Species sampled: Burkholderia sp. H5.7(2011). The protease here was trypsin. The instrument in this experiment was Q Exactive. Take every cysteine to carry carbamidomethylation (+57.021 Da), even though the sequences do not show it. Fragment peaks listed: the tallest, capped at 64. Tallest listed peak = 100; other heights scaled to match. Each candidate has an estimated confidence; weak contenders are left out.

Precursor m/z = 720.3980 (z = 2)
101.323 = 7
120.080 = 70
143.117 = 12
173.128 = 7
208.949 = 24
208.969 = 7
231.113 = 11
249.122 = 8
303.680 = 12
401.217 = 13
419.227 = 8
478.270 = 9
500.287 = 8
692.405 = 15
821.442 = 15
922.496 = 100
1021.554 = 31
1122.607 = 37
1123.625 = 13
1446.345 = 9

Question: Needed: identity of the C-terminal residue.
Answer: Arginine, symbol R.

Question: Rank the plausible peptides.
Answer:
1. GLFTVTETLFGVR	firm

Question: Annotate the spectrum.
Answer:
m/z 478.27: y4
m/z 692.41: y6
m/z 821.44: y7
m/z 922.50: y8
m/z 1021.55: y9
m/z 1122.61: y10
m/z 419.23: b4
m/z 401.22: b4-H2O
m/z 500.29: b5-H2O
m/z 143.12: a2
m/z 231.11: internal FT-H2O
m/z 249.12: internal FT
m/z 120.08: imm F

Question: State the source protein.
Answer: oligopeptidase A (C5615_21530, A0A2S8IMV3, Burkholderia cepacia), residues 374 to 386 (other genes whose proteins hold it: 10).

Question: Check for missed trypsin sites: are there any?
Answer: No.